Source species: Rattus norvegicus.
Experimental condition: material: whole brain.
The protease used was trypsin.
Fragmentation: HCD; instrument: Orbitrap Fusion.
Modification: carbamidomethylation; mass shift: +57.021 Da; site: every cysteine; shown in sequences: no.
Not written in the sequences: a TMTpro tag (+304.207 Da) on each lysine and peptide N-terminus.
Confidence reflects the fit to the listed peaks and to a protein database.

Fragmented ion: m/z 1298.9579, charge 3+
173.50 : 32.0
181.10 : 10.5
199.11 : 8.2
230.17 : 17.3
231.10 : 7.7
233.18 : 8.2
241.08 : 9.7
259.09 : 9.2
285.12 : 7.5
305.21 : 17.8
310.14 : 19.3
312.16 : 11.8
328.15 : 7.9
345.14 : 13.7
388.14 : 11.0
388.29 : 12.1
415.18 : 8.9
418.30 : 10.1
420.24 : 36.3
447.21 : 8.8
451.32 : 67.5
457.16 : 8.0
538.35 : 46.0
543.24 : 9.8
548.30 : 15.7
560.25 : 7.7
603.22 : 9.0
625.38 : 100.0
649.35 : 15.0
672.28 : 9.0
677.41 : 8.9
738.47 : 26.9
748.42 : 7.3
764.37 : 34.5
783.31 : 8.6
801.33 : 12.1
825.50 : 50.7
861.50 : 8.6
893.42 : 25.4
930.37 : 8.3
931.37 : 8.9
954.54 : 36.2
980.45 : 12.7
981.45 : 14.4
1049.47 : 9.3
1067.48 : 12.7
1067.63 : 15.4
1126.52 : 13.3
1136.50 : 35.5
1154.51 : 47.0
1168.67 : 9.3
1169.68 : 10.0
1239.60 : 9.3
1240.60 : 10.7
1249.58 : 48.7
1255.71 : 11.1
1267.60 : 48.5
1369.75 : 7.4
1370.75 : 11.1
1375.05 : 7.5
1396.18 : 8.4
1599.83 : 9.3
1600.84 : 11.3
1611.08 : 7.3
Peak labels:
y1+ 451.32
y2+ 538.35
y3+ 625.38
y4+ 738.47
y5+ 825.50
y6+ 954.54
y7+ 1067.63
y8+ 1168.67
y9+ 1255.71
y10+ 1369.75
y12+ 1599.83
b1+ 420.24
b2+ 548.30
b3+ 649.35
b4+ 764.37
b5+ 893.42
b6+ 980.45
b7+ 1067.48
b8+ 1154.51
b9+ 1267.60
b7-H2O+ 1049.47
b8-H2O+ 1136.50
b9-H2O+ 1249.58
a8+ 1126.52
a9+ 1239.60
int(PT-H2O) 181.10
int(PT) 199.11
int(TE) 231.10
int(EE-H2O) 241.08
int(EE) 259.09
int(PTE-H2O) 310.14
int(PTE) 328.15
int(QTD) 345.14
int(EEE) 388.14
int(PTES) 415.18
int(PTESQ) 543.24
int(PTESQE) 672.28
whole tag 305.21
b6+ isotope 981.45
y8+ isotope 1169.68
a9+ isotope 1240.60
y10+ isotope 1370.75
y12+ isotope 1600.84
Interpretation: DQTDESSSLPTESQEEEVTENSTLESLSSK [0.99]
Modified residues: only the fixed ones
Share of listed intensity explained: 81%
Bonds covered: 20 of 29
From protein: Metabotropic glycine receptor (Gpr158, D4A6L0)
Protein positions: 826-855
Taxon: Rattus norvegicus
Stretches of unproven order: P10-V18, T19-E20